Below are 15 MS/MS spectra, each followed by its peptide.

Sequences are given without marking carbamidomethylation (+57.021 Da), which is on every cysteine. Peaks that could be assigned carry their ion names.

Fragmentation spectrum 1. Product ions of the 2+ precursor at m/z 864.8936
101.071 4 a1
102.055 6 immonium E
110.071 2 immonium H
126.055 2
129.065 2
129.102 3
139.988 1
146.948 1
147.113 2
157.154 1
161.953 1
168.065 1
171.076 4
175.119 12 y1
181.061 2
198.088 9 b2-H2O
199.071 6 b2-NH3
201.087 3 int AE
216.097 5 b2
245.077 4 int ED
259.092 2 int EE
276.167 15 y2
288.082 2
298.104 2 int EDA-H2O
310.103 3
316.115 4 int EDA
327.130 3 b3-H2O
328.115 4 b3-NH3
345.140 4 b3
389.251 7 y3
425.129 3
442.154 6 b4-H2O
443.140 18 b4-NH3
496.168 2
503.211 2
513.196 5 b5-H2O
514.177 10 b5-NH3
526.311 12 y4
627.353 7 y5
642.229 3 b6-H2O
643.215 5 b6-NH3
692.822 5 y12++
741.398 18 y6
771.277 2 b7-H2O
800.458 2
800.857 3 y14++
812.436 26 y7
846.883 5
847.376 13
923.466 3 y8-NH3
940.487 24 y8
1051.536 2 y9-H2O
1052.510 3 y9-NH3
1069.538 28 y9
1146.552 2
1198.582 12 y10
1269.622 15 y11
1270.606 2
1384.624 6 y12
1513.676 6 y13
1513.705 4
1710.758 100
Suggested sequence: QSEDAEEQANTHLTR, probability 0.99

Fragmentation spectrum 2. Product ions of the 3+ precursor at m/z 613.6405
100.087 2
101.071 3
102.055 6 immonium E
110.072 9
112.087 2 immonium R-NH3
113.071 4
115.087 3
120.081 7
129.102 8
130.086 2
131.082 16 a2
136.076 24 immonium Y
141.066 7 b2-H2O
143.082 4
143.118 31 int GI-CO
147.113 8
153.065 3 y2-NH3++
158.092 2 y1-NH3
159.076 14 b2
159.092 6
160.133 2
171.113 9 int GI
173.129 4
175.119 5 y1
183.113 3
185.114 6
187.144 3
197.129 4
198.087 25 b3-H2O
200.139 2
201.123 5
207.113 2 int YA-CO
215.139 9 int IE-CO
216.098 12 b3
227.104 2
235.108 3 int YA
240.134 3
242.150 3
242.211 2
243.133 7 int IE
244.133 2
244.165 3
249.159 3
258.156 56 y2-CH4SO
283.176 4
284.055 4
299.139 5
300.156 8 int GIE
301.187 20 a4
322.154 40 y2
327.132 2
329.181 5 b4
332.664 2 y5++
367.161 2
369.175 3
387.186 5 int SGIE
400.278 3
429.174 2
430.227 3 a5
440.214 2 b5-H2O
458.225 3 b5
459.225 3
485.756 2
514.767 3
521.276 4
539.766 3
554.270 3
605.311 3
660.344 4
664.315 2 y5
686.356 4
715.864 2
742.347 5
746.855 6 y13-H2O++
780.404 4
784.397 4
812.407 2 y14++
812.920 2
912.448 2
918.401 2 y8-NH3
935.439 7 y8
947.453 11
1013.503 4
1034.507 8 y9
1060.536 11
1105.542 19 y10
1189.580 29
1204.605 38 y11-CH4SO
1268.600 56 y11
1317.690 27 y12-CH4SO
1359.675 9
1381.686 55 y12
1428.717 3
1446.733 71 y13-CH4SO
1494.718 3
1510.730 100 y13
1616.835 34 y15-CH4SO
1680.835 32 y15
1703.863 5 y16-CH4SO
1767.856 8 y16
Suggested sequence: ASGIEIYAVGVDRADM(+15.99)R, probability 0.99

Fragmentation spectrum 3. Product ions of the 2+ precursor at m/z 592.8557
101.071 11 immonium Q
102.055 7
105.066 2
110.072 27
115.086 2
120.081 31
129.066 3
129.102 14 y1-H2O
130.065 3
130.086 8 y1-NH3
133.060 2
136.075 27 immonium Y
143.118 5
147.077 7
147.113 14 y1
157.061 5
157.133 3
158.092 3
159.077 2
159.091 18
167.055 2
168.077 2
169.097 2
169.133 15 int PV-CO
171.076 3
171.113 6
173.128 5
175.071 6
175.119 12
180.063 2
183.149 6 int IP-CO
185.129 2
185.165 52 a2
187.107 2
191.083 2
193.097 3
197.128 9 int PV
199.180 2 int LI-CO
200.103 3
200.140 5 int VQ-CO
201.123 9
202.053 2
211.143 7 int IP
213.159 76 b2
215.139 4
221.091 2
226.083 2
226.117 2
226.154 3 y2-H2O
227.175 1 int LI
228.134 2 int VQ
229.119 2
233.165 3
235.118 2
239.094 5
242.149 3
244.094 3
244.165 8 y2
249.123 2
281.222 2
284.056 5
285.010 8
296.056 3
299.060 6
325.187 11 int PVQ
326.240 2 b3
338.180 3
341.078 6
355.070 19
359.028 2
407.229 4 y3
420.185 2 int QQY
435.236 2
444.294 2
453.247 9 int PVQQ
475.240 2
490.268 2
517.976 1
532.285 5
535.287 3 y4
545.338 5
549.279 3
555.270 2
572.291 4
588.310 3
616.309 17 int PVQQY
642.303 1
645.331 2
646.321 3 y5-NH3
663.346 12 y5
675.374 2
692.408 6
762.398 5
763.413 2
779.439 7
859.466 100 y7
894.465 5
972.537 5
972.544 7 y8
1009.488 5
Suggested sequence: VLIPVQQYPK, probability 0.99

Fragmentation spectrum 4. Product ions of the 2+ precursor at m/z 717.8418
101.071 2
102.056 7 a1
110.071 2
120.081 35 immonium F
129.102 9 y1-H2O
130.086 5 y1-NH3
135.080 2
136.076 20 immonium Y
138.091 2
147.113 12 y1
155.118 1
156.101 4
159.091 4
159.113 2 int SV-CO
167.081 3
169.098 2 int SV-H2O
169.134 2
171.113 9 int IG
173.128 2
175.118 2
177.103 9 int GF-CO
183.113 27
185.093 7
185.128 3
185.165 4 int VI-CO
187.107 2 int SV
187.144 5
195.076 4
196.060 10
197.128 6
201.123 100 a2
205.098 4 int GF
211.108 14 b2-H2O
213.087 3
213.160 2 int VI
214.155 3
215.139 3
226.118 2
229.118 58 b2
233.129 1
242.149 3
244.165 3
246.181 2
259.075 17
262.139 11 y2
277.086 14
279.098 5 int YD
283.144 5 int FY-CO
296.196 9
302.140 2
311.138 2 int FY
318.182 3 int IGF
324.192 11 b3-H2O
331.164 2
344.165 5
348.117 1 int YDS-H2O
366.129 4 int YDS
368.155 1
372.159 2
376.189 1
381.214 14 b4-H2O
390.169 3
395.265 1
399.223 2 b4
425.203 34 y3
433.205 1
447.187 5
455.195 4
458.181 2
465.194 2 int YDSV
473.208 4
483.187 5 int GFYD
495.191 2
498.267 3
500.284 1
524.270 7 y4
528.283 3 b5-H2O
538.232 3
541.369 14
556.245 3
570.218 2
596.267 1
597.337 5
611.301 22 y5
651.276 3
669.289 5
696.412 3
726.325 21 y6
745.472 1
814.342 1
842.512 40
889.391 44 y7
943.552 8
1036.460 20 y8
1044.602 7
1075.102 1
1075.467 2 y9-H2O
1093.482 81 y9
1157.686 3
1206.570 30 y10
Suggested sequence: EVIGFYDSVYDK, probability 0.99

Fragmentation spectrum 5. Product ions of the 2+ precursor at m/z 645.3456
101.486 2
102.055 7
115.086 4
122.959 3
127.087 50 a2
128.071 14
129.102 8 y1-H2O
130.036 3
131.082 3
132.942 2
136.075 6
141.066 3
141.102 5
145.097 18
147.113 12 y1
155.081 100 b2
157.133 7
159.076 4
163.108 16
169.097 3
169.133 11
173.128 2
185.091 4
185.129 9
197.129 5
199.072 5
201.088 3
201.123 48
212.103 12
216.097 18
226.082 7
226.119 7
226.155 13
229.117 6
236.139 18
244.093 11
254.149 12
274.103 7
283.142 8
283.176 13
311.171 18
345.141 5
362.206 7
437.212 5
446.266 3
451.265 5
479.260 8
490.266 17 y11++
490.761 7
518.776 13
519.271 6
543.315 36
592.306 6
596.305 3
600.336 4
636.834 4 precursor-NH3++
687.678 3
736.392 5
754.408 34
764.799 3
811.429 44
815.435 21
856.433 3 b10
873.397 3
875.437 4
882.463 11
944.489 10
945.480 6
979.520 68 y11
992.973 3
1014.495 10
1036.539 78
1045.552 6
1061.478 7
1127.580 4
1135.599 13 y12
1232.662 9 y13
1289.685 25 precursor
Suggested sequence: GPRGGGSLSSSSLK, probability 0.85 / other, probability 0.15

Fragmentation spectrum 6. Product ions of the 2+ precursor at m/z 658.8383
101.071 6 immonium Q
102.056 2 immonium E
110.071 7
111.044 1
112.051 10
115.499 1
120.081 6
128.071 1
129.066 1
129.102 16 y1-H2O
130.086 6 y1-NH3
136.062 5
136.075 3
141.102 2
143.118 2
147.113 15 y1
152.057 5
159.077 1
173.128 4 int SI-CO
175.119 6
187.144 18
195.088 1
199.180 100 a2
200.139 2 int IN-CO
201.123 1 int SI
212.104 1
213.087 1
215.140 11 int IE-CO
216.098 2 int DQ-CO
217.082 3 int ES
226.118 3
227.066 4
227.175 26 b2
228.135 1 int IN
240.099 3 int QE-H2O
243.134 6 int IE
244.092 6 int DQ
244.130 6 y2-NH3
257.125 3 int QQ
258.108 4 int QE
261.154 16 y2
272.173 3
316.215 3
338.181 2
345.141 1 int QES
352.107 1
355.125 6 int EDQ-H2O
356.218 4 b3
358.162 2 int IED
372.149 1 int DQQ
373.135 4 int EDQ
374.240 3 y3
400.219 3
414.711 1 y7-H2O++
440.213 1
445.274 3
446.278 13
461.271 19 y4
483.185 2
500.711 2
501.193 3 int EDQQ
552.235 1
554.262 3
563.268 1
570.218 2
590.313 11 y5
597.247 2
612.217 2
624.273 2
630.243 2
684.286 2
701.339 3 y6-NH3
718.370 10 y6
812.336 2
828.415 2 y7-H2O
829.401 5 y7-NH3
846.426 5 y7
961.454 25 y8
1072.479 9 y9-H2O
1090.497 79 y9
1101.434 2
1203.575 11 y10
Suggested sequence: IIEDQQESINK, probability 0.99

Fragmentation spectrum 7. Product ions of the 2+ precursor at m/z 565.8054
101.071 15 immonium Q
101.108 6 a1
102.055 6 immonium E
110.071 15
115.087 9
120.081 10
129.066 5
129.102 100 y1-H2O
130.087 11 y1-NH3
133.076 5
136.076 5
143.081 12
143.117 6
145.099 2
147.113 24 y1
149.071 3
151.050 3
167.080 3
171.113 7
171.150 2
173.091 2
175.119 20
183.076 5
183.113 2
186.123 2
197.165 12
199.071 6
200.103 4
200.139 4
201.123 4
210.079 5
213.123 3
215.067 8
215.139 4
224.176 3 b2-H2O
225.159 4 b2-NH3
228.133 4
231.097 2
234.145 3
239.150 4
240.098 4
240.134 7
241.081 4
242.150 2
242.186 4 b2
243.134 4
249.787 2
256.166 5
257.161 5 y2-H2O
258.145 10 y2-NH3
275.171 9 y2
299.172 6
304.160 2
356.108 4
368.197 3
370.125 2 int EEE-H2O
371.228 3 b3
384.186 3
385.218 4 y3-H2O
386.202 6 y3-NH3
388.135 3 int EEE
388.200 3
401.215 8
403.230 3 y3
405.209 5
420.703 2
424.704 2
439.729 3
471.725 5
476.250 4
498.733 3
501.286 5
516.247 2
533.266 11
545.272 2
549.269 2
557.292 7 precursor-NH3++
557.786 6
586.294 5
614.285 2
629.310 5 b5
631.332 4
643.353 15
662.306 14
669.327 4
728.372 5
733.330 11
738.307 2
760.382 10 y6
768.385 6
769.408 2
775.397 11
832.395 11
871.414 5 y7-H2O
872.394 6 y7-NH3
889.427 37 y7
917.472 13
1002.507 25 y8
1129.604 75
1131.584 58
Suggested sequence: KIEEEVQQK, probability 0.99

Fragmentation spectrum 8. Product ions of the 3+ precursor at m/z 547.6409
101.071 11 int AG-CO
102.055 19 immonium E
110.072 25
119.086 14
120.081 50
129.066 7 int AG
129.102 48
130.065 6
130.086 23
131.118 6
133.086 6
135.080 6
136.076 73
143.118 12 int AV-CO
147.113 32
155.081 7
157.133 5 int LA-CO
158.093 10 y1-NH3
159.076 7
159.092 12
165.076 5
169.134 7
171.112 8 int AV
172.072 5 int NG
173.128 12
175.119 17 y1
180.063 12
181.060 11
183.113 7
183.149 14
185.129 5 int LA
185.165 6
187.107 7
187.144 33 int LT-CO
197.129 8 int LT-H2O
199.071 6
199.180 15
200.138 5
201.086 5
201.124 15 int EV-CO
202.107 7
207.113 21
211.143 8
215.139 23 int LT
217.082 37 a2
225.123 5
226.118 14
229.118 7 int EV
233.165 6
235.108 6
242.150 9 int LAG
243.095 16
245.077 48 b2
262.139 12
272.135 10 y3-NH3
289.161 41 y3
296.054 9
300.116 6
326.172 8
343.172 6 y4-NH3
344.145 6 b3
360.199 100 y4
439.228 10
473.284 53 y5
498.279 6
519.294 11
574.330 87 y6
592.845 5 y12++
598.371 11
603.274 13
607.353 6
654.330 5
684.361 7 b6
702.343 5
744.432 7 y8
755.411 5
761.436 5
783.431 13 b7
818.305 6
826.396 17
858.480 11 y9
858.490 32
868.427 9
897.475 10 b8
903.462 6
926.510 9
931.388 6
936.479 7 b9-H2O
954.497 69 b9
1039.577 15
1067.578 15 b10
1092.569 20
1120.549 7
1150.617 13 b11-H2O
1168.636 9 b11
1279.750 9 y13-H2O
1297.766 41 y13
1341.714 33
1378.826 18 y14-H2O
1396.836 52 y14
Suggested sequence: DEVLRAVNGLTLAGGR, probability 0.99

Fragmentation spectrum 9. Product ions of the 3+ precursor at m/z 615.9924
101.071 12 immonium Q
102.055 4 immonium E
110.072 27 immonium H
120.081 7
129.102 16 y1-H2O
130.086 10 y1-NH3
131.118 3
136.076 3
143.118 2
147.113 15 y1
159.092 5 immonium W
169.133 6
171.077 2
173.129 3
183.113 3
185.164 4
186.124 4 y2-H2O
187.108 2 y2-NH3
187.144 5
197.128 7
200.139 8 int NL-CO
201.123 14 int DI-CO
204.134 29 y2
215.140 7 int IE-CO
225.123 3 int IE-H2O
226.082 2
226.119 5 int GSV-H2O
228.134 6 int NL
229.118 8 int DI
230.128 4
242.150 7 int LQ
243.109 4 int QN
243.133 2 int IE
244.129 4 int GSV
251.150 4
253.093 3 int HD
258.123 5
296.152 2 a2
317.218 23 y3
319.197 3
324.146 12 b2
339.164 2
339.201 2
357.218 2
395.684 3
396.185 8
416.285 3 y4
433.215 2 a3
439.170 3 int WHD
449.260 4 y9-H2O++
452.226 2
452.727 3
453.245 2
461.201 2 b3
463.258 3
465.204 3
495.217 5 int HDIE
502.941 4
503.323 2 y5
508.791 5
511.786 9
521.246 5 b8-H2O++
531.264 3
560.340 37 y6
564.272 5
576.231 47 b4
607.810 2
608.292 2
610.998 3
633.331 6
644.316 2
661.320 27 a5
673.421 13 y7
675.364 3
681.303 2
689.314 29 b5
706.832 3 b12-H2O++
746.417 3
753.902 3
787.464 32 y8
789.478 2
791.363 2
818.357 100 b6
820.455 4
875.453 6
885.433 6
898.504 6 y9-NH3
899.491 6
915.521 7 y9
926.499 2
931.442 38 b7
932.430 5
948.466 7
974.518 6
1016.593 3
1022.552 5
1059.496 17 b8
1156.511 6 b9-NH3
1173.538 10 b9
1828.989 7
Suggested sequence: HWHDIELQNLGSVIGK, probability 0.99

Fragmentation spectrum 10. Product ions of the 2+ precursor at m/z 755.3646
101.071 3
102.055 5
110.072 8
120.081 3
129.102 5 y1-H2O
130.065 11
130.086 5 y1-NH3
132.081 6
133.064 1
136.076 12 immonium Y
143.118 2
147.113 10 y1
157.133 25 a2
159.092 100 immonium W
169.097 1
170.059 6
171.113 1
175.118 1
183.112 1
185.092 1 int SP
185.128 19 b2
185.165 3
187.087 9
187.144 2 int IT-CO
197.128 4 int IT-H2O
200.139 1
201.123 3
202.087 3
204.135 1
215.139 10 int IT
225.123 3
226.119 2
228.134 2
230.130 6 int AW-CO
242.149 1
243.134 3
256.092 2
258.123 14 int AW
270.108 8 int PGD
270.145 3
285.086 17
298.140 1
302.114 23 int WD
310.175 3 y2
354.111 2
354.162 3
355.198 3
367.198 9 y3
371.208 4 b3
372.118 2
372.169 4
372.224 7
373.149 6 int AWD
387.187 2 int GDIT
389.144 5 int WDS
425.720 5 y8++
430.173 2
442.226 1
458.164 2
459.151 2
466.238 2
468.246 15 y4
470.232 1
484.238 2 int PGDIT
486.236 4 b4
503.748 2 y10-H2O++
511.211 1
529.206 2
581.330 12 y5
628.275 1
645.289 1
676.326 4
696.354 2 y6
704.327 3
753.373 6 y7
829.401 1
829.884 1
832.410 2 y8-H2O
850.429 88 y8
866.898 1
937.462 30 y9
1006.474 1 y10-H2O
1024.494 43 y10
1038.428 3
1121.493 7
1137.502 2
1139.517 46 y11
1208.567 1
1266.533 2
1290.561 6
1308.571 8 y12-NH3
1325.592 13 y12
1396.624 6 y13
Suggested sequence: IAWDSSPGDITGYK, probability 0.99

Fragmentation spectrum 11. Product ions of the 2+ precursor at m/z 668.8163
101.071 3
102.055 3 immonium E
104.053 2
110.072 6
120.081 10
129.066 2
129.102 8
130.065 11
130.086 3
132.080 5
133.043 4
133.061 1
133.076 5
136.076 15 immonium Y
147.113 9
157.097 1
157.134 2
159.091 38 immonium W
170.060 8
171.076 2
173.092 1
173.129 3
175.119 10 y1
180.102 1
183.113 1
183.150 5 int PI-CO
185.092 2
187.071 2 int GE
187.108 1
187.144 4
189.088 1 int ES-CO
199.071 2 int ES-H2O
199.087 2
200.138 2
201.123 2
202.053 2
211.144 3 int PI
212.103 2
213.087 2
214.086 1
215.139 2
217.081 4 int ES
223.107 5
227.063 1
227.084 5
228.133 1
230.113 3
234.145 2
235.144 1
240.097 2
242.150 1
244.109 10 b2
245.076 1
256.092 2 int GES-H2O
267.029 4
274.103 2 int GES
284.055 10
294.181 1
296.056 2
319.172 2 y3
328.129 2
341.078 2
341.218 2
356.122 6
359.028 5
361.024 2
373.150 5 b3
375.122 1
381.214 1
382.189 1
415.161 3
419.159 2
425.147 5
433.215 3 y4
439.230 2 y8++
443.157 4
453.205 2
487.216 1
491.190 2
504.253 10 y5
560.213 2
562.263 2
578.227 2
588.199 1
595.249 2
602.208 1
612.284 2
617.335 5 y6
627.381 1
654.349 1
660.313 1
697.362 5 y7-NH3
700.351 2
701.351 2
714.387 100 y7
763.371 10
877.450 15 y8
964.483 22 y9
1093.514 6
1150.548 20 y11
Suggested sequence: WGESYPIANGSR, probability 0.99

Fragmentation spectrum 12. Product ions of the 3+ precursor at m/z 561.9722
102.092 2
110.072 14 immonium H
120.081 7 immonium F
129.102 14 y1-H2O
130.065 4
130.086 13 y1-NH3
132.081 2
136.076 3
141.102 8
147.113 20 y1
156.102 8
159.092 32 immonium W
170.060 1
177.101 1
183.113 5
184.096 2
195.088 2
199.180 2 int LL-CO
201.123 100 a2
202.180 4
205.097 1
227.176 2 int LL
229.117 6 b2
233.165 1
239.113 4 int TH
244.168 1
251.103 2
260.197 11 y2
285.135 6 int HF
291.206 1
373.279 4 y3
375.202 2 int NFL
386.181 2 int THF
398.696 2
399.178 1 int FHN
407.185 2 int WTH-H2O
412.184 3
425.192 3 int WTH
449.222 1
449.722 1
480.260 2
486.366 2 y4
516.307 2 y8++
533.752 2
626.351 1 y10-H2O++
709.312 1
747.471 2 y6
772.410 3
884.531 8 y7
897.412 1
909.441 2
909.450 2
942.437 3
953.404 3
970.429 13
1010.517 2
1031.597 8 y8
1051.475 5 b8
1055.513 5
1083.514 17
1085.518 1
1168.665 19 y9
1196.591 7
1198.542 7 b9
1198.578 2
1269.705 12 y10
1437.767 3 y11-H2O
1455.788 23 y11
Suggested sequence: DIWTHFHNFLLIK, probability 0.99

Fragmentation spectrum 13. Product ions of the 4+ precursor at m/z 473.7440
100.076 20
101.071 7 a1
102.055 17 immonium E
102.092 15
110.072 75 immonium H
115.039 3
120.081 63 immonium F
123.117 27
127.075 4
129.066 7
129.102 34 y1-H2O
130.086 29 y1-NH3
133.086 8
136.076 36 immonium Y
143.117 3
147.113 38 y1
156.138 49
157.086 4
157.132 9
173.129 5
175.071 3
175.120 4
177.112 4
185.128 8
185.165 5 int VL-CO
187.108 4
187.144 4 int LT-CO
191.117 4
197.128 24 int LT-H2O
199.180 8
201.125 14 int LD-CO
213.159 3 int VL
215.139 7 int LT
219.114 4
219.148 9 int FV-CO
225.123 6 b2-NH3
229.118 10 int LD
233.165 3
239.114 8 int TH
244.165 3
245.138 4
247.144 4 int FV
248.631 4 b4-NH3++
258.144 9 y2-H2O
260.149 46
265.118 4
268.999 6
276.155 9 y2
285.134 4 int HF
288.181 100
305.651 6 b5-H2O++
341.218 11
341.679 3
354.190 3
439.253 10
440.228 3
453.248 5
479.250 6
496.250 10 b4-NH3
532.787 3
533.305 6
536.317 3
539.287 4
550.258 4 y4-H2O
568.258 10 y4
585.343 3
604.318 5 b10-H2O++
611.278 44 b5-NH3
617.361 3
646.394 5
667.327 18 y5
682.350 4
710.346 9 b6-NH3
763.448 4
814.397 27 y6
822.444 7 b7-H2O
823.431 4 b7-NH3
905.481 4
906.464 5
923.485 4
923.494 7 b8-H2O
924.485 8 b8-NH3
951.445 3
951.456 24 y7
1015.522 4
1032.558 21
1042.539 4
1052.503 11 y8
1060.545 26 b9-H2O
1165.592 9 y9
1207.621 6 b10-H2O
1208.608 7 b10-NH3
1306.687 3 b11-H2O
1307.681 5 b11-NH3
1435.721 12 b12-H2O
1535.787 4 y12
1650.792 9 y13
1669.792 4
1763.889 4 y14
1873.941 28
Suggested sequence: QLDRDVLTHFVEYEK, probability 0.99

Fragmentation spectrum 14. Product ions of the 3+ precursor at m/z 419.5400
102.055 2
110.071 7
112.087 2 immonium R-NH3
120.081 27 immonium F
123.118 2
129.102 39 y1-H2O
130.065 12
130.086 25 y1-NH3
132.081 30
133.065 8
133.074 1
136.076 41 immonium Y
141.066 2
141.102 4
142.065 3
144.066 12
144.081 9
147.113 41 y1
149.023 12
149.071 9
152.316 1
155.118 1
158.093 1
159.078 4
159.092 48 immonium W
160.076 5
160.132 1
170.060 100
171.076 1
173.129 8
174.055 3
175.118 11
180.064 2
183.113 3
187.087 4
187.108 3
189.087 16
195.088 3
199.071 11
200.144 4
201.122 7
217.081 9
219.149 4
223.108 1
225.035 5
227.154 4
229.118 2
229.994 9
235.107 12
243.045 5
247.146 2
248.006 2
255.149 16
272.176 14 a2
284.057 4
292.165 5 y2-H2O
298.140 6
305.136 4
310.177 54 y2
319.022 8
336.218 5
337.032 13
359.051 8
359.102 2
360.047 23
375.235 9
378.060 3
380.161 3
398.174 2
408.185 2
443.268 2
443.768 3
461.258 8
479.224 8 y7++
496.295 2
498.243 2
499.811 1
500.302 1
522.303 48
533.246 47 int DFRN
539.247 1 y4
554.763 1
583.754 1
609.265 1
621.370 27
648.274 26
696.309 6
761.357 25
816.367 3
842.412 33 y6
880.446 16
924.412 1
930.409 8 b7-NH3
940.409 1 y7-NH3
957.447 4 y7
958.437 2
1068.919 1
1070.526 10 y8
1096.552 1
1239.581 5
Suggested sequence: WIDFRNDYK, probability 0.99

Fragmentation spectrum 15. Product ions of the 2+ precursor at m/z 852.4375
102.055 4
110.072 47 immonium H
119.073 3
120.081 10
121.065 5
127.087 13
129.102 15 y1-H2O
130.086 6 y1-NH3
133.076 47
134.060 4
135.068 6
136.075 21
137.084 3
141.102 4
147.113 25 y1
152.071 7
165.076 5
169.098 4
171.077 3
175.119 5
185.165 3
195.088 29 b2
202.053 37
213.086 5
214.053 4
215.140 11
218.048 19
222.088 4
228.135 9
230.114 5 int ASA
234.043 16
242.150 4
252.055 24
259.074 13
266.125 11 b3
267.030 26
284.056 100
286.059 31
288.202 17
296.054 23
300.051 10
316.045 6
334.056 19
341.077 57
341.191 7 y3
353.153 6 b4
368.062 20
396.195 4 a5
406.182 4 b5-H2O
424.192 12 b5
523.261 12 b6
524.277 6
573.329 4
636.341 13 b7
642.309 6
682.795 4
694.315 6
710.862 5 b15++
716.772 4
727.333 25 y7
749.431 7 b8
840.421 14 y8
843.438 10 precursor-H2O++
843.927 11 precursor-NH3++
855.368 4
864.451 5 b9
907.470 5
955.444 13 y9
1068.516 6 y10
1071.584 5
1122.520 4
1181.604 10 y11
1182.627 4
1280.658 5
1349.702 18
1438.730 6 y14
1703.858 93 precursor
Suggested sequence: HGASAVILDLPSSDGHK, probability 0.99

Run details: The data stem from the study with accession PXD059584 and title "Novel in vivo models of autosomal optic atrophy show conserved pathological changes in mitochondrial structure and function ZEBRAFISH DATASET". The biological material was derived from Danio rerio. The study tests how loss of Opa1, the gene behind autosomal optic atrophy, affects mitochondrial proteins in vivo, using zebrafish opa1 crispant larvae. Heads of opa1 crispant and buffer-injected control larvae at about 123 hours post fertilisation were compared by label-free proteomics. Protease used: trypsin. Data were collected on Q Exactive. Note that fragments of known charge are reported as if singly charged.